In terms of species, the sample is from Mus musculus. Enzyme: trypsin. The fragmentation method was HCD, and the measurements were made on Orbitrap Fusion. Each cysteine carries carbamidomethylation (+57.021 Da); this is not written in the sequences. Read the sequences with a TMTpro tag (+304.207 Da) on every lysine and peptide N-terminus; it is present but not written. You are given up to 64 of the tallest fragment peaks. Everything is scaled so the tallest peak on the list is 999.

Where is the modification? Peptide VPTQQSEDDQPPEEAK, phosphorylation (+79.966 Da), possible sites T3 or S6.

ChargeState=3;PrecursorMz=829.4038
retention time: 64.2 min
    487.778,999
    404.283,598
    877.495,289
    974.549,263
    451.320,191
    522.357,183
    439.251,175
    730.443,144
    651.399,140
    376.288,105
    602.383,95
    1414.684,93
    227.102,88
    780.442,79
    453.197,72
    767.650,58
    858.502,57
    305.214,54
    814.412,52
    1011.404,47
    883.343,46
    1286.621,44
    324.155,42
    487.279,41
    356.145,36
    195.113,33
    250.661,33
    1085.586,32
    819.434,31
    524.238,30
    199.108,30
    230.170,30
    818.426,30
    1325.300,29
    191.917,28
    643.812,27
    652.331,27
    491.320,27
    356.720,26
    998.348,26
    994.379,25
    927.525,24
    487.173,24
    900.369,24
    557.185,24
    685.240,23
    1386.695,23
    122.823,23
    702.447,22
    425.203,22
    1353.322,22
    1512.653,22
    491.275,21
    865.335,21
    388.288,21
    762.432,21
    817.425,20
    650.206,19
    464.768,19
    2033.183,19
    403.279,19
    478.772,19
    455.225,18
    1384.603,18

Compatible with b3 at 602.383, b4 at 730.443 and b5 at 858.502: S6. Not compatible: T3. S6 is the site: VPTQQS[+79.9663]EDDQPPEEAK.

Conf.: firm, 99%
Annotation: y6++ (487.778), b1 (404.283), y5 (877.495), y6 (974.549), y1 (451.320), y2 (522.357), y5++ (439.251), b4 (730.443), y3 (651.399), a1 (376.288), b3 (602.383), b10-H3PO4 (1414.684), PE internal (227.102), y4 (780.442), PPEE internal (453.197), b5 (858.502), tag ion (305.214), b9-H3PO4 (1286.621), PPE internal (324.155), PEE internal (356.145), PP internal (195.113), y7-NH3 (1085.586), PPEEA internal (524.238), PT internal (199.108), b6-H3PO4 (927.525), a4 (702.447), b10 (1512.653), y4-H2O (762.432), y6-H2O++ (478.772), PTQQ internal (455.225), b9 (1384.603)